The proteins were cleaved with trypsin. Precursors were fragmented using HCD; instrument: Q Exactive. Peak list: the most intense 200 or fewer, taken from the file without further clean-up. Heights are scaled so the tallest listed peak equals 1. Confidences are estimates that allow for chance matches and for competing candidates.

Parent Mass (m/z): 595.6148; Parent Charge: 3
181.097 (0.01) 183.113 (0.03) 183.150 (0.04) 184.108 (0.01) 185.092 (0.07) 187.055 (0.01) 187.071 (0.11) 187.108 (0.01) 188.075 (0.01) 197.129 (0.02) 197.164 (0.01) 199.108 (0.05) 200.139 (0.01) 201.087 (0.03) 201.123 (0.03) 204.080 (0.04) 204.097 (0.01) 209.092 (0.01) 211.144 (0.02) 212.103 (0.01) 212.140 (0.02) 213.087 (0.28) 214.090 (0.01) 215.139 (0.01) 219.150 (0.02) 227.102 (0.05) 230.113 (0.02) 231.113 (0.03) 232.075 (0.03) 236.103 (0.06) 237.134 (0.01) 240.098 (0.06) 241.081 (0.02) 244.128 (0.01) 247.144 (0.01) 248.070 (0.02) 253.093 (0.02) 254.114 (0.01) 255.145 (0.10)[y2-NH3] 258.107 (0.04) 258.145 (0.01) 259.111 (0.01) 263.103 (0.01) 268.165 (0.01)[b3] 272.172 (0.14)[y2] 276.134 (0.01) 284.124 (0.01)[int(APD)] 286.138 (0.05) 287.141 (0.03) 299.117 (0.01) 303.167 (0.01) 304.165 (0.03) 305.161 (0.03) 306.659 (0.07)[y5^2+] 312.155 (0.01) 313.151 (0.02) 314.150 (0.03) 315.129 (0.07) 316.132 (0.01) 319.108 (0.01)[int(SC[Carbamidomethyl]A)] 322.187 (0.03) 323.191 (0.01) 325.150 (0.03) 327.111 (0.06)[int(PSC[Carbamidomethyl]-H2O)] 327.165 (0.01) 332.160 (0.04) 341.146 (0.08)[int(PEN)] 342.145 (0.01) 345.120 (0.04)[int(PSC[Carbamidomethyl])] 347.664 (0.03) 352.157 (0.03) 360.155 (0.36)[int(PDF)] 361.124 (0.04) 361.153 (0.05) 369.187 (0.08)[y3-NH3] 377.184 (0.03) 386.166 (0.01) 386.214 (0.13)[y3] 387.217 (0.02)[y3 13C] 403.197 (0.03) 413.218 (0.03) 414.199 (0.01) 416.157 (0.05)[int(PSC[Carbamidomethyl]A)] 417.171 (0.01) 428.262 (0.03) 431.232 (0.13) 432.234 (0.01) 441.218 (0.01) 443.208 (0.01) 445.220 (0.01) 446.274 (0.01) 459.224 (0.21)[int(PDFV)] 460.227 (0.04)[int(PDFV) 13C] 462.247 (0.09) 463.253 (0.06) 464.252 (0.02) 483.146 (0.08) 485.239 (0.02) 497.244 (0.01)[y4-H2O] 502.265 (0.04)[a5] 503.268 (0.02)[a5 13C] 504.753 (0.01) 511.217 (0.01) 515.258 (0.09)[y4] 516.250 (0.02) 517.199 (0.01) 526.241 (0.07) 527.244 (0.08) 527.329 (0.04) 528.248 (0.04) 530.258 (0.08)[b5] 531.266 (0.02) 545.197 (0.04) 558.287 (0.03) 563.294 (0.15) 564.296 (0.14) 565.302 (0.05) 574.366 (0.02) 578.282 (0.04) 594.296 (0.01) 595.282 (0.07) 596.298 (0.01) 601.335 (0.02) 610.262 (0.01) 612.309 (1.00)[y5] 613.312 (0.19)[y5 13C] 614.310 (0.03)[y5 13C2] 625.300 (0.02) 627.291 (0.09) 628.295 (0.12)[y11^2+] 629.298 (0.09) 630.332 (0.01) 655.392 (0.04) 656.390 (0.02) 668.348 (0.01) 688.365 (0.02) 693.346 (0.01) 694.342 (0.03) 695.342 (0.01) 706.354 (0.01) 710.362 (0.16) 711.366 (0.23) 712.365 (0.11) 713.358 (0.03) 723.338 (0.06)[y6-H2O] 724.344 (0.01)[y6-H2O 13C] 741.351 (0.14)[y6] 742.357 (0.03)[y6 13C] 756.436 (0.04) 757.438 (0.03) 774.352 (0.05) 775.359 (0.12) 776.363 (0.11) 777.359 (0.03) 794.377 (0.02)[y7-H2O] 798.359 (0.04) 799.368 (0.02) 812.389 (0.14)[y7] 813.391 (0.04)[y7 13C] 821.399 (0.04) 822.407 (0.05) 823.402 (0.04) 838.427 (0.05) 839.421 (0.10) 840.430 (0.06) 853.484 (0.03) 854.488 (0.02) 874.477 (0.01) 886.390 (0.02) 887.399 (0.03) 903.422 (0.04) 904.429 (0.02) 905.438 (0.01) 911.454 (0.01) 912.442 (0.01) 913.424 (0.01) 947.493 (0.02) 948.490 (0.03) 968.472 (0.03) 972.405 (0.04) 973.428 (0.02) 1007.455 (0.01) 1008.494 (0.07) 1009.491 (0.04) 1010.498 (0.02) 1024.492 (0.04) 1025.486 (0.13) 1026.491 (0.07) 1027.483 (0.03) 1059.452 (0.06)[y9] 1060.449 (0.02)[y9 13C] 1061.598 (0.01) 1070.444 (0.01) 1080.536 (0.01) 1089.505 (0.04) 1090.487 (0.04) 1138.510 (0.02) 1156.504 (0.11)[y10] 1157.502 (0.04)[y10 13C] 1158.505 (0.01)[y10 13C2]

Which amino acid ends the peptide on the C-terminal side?
Arginine (R)

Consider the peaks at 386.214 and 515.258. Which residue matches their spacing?
Taking the difference yields 129.044, in agreement with glutamate (E), residue mass 129.043.

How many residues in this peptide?
A total of 16 residues.

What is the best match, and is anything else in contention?
1. VAPDFVPSC[Carbamidomethyl]AEPENPR (almost certain)
Probable co-eluting peptide: VGEQFTGM[Oxidation]FR/2 at m/z 594.28, with b3 286.138, y2 322.187, b4 414.199, y4 526.241, y5 627.291